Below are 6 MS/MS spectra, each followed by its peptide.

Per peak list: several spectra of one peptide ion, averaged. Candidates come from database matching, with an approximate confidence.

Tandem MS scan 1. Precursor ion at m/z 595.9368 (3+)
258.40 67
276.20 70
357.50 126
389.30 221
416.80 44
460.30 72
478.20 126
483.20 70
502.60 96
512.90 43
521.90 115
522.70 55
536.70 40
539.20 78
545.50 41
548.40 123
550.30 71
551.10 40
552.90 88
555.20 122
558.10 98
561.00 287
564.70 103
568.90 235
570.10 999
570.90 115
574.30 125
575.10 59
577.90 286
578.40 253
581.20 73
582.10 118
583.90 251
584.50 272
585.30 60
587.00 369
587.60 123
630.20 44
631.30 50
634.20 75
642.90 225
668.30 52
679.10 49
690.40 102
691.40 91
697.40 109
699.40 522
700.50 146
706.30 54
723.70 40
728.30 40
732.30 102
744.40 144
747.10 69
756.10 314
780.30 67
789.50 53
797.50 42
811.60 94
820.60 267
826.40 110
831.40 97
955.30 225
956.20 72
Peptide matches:
- Q[-17.0265]SM[+15.9949]HVDEESNQILEK (confidence 0.99)
Elemental formula: C73H116N20O30S
From protein: Calnexin homolog (cal1, P36581)
Residues: 441-455
Explained peaks: y2 at 276.20, y3 at 389.30, b8^2 at 478.20, b4 at 483.20, b9^2 at 521.90, y9^2 at 545.50, b10-H2O^2 or b10-NH3^2 at 570.10, b5 at 582.10, b11^2 at 642.90, b12-H2O^2 at 690.40, b6 at 697.40, b12^2 at 699.40, y6 at 744.40, b13^2 at 756.10, b14^2 at 820.60, b7 at 826.40, y7 at 831.40, b8 at 955.30, b8 13C at 956.20

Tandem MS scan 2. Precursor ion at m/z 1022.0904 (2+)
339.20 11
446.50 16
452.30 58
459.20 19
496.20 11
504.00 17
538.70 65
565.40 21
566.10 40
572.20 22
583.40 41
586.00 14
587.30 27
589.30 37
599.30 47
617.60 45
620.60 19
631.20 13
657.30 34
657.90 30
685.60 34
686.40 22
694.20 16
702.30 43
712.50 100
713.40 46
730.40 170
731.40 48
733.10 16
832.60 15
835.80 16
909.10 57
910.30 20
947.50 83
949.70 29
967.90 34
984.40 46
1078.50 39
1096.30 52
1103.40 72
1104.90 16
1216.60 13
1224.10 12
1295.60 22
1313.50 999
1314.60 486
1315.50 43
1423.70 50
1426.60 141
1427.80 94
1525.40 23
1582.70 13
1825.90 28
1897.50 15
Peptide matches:
- LLFSGVIPLGVDVLSSDIAK (confidence 0.99)
Elemental formula: C95H159N21O28
From protein: RNA polymerase II subunit A C-terminal domain phosphatase (fcp1, Q9P376)
Residues: 496-515
Explained peaks: a6 at 589.30, b6-H2O at 599.30, y13^2 at 657.30, a7 at 702.30, b7-H2O at 712.50, b7-H2O 13C at 713.40, b7 at 730.40, b7 13C at 731.40, y18^2 at 909.10, y9 at 947.50, b11-H2O at 1078.50, b11 at 1096.30, y11 at 1103.40, y13-H2O at 1295.60, y13 at 1313.50, y13 13C at 1314.60, b14 at 1423.70, y14 at 1426.60, b18 at 1825.90

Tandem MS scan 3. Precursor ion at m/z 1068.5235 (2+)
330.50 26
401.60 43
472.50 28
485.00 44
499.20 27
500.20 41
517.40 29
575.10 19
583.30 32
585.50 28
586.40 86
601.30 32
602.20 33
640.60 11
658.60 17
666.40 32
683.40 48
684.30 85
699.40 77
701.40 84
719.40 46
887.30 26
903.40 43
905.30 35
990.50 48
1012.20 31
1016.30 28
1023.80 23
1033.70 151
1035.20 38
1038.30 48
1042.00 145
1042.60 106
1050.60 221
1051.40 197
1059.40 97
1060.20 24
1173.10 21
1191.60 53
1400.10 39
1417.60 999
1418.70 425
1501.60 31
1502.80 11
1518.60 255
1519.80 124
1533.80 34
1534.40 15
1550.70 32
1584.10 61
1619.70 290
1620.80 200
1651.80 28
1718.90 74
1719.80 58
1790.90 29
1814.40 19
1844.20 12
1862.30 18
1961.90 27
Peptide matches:
- QFAAVTTPENSSGFITYFR (confidence 0.99)
Elemental formula: C98H142N24O30
From protein: Putative inorganic phosphate transporter C8E4.01c (SPBC8E4.01c, O42885)
Residues: 322-340
Explained peaks: y3 at 485.00, b5-H2O at 499.20, b5-NH3 at 500.20, b5 at 517.40, y4 at 586.40, b6-NH3 at 601.30, y5 at 699.40, b7-H2O at 701.40, b7 at 719.40, y7 at 903.40, y8 at 990.50, b10-NH3 at 1042.60, y10 at 1191.60, y12 at 1417.60, y12 13C at 1418.70, y13-NH3 at 1501.60, y13 at 1518.60, b15-NH3 at 1533.80, b15 at 1550.70, y14 at 1619.70, y14 13C at 1620.80, b16 at 1651.80, y15 at 1718.90, y15 13C at 1719.80, b18 at 1961.90

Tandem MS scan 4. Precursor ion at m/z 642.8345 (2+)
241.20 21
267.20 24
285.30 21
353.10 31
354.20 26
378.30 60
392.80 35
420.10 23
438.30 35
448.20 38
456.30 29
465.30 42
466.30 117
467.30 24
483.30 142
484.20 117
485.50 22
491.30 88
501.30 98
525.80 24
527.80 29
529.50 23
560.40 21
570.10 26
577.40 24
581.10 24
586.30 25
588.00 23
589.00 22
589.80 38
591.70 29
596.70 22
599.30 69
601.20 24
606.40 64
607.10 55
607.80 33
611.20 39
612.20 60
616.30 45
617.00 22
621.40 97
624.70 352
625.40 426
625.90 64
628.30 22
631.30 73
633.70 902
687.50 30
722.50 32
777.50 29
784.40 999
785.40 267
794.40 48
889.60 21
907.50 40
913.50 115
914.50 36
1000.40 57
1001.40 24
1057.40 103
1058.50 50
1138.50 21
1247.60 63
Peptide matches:
- LNGSEPPVLC[+57.0215]AK (confidence 0.99)
Elemental formula: C55H93N15O18S
From protein: Uncharacterized protein C26H8.11c (SPBC26H8.11c, O74793)
Residues: 145-156
Explained peaks: b3-H2O at 267.20, b3 at 285.30, y3 at 378.30, b5-H2O at 483.30, y4 at 491.30, b5 at 501.30, precursor-H2O^2 at 633.70, y6 at 687.50, b8-NH3 at 777.50, y7 at 784.40, y7 13C at 785.40, b8 at 794.40, b9-H2O at 889.60, b9 at 907.50, y8 at 913.50, y8 13C at 914.50, y9 at 1000.40, y9 13C at 1001.40, y10 at 1057.40, y10 13C at 1058.50, b11 at 1138.50

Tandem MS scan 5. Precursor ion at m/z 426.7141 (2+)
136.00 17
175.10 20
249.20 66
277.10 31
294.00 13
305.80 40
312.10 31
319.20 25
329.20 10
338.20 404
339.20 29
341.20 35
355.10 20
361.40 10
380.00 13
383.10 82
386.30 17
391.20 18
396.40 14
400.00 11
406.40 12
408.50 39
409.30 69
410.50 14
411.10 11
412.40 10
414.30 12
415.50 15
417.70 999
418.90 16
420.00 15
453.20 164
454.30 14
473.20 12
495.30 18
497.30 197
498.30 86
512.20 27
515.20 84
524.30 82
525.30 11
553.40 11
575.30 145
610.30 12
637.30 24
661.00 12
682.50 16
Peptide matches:
- QSLADYR (confidence 0.98)
Elemental formula: C36H57N11O13
From protein: GrpE protein homolog, mitochondrial (mge1, O43047)
Residues: 83-89
Explained peaks: y1 at 175.10, b3-NH3 at 312.10, y5^2 at 319.20, y2 at 338.20, b4-NH3 at 383.10, precursor-H2O^2 at 417.70, y3 at 453.20, y3 13C at 454.30, b5-H2O at 497.30, b5-H2O 13C at 498.30, b5 at 515.20, y4 at 524.30, y4 13C at 525.30, y5 at 637.30

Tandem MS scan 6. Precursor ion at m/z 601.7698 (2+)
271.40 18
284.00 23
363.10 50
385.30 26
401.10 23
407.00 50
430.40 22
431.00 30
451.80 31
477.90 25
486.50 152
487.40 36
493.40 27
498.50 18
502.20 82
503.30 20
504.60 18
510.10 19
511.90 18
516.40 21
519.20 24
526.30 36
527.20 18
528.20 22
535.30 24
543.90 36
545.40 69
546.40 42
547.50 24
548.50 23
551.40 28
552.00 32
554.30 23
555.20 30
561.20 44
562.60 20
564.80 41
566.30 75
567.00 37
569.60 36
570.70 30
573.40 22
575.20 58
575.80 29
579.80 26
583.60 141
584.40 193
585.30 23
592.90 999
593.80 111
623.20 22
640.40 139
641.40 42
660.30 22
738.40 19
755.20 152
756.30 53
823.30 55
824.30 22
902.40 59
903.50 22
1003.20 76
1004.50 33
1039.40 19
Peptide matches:
- QATFDNYSEK (confidence 0.99)
Elemental formula: C52H75N13O20
From protein: Sporulation-specific protein 15 (spo15, Q10411)
Residues: 1852-1861
Explained peaks: b3-NH3 at 284.00, y3 at 363.10, b4-NH3 at 431.00, y8^2 at 502.20, y4 at 526.30, precursor-H2O^2 at 592.90, y5-NH3 at 623.20, y5 at 640.40, y5 13C at 641.40, y6 at 755.20, y6 13C at 756.30, b7-NH3 at 823.30, b7-NH3 13C at 824.30, y7 at 902.40, y7 13C at 903.50

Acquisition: Species sampled: Schizosaccharomyces pombe. The data were collected using CID fragmentation. Fragment masses are of low resolution, good to about 0.5 m/z.